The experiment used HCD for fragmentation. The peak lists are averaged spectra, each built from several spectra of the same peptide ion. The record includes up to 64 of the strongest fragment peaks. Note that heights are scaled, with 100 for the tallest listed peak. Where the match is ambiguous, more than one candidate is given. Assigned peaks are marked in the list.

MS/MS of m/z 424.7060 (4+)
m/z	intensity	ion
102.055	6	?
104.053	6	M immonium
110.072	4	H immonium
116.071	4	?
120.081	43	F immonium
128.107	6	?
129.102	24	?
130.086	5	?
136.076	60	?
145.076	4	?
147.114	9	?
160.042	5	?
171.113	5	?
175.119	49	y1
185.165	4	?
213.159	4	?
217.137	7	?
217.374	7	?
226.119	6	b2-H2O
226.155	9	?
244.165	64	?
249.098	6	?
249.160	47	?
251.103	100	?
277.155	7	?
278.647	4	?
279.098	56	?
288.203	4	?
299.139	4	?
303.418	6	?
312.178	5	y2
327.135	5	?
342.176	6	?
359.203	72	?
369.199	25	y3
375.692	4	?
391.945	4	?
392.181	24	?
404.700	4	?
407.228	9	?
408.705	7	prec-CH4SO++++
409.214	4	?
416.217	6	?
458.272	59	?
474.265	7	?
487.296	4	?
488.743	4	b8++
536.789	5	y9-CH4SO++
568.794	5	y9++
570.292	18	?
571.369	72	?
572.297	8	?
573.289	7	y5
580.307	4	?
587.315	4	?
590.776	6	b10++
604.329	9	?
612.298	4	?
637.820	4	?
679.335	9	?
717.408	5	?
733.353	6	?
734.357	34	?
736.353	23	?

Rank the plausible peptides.
DKNDSFRLM[+15.9949]GFGHR
How sure: 0.99
Other possibilities: none in contention

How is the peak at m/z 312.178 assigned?
m/z 312.178 is assigned as y2, that is, the last 2 residues (HR), charge 1+.

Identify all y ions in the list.
y1, y2, y3, y5 and y9.